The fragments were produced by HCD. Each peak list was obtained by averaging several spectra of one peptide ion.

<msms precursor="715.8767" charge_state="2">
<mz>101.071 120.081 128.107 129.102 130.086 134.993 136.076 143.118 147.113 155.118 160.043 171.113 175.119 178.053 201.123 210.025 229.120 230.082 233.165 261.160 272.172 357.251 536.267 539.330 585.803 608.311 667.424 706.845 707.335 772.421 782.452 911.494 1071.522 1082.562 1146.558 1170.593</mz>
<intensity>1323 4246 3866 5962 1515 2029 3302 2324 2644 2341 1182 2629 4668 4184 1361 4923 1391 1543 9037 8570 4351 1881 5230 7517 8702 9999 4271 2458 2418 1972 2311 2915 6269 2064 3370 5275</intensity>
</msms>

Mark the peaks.
immonium F: 120.081
internal GI-CO: 143.118
internal GI: 171.113
y1: 175.119
a2: 233.165
b2: 261.160
y2: 272.172
y9++: 536.267
y5: 539.330
y10++: 585.803
y6: 667.424
y7: 782.452
y8: 911.494
y9: 1071.522
y10: 1170.593

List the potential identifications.
- FIVC(cam)EDKPGIPR	firm

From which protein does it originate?
Putative uncharacterized protein YdfE (ydfE, Q47138), residues 58 to 69.

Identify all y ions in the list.
y1, y2, y5, y6, y7, y8, y9 and y10.